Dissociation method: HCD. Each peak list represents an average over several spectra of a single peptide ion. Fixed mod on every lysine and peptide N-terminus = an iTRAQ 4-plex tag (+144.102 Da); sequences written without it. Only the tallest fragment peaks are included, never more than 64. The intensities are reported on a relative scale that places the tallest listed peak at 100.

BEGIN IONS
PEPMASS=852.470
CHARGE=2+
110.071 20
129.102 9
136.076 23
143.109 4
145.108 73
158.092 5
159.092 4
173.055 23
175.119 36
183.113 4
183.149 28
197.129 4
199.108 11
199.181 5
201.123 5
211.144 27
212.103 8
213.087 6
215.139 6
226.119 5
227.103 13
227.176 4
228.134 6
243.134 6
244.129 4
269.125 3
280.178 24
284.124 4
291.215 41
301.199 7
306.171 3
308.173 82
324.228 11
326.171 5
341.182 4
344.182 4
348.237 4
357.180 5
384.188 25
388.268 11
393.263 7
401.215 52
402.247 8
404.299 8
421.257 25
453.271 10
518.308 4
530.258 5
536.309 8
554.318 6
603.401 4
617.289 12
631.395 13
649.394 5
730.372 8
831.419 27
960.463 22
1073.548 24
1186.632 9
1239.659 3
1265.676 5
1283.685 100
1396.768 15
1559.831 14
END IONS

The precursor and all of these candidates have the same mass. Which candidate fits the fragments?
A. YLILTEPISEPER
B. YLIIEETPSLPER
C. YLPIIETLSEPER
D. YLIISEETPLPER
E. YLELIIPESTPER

C
Series b and y, matched ions: 9 for A, 6 for B, 15 for C, 6 for D and 6 for E.

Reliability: very high, 99%
Matched peaks:
| m/z | ion |
|---|---|
| 136.08 | imm. Y |
| 145.11 | whole tag |
| 158.09 | y1-NH3 |
| 175.12 | y1 |
| 183.11 | internal LS-H2O |
| 183.15 | internal LP-CO |
| 197.13 | internal TL-H2O |
| 199.11 | internal EP-CO |
| 199.18 | internal II-CO |
| 201.12 | internal LS |
| 211.14 | internal LP |
| 215.14 | internal TL |
| 227.10 | internal EP |
| 227.18 | internal II |
| 243.13 | internal IE |
| 280.18 | a1 |
| 308.17 | b1 |
| 324.23 | internal LPI |
| 326.17 | internal IET-H2O |
| 344.18 | internal IET |
| 357.18 | y6-NH3++ |
| 384.19 | y3-NH3 |
| 393.26 | a2 |
| 401.22 | y3 |
| 421.26 | b2 |
| 453.27 | internal PIIE |
| 518.31 | b3 |
| 530.26 | y4 |
| 554.32 | internal PIIET |
| 603.40 | a4 |
| 617.29 | y5 |
| 631.40 | b4 |
| 730.37 | y6 |
| 831.42 | y7 |
| 960.46 | y8 |
| 1073.55 | y9 |
| 1186.63 | y10 |
| 1265.68 | y11-H2O |
| 1283.69 | y11 |
| 1396.77 | y12 |